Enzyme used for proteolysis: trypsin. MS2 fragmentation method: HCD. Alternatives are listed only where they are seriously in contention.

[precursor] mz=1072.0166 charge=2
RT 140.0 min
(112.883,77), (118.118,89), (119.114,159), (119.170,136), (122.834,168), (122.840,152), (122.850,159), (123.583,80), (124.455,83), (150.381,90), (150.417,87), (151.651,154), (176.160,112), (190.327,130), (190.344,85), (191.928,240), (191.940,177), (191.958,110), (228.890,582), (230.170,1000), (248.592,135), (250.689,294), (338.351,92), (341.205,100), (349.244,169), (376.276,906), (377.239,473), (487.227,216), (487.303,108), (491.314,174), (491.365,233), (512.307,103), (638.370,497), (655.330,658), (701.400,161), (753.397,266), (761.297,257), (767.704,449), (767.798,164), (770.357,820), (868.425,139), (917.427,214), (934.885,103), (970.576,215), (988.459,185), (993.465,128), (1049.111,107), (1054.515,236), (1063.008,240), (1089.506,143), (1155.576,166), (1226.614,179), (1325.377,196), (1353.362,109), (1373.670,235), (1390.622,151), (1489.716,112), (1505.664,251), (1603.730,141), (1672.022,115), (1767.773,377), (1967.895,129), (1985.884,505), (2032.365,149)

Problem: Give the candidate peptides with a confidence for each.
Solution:
1. [TMT6plex]-FYDDFATSVDDFDK[TMT6plex] 99%

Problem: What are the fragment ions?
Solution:
- 230.170: intact tag
- 349.244: a1+
- 376.276: y1+
- 377.239: b1+
- 512.307: a2+
- 638.370: y3+
- 655.330: b3+
- 753.397: y4+
- 770.357: b4+
- 868.425: y5+
- 917.427: b5+
- 988.459: b6+
- 1054.515: y7+
- 1063.008: precursor-H2O++
- 1089.506: b7+
- 1155.576: y8+
- 1226.614: y9+
- 1373.670: y10+
- 1390.622: b10+
- 1505.664: b11+
- 1603.730: y12+
- 1767.773: b13+

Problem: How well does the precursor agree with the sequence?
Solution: The calculated m/z equals 1072.0172; accordingly, the error equals -0.6 ppm.